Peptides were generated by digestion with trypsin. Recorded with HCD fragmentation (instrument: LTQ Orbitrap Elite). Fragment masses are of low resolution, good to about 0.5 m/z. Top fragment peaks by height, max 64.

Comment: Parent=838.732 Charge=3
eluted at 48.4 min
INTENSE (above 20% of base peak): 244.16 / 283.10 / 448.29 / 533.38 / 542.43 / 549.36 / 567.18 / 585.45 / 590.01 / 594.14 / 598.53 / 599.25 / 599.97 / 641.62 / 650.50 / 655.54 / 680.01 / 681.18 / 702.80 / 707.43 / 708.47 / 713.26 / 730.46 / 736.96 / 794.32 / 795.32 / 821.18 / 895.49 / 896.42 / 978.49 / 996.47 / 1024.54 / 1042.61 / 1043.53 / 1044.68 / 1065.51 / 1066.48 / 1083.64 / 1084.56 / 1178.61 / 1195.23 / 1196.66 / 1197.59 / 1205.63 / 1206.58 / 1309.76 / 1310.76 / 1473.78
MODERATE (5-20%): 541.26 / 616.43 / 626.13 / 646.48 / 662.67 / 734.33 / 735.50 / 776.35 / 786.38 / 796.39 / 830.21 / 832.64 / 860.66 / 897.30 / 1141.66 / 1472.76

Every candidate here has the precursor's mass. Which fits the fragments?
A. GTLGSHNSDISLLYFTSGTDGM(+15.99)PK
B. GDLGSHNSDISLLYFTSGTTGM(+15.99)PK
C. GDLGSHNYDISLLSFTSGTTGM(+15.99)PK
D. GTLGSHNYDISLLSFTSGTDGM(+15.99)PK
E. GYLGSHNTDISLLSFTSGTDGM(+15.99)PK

GDLGSHNSDISLLYFTSGTTGM(+15.99)PK, option B. Series b and y, matched ions: 4 for A, 21 for B, 13 for C, 5 for D and 4 for E.

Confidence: 99%
Peak assignments: 244.16 = y2, 448.29 = y4, 542.43 = b11 2+, 549.36 = y5, 567.18 = b6, 590.01 = b12-H2O 2+, 599.25 = b12 2+, 646.48 = b13-H2O 2+, 650.50 = y6, 655.54 = b13 2+, 707.43 = y7, 708.47 = y7 iso1, 736.96 = b14 2+, 776.35 = y8-H2O, 794.32 = y8, 795.32 = y8 iso1, 895.49 = y9, 896.42 = y9 iso1, 978.49 = b10-H2O, 996.47 = b10, 1024.54 = y10-H2O, 1042.61 = y10, 1043.53 = y10 iso1, 1065.51 = b11-H2O, 1066.48 = b11-H2O iso1, 1083.64 = b11, 1178.61 = b12-H2O, 1196.66 = b12, 1197.59 = b12 iso1, 1205.63 = y11, 1206.58 = y11 iso1, 1309.76 = b13, 1310.76 = b13 iso1, 1472.76 = b14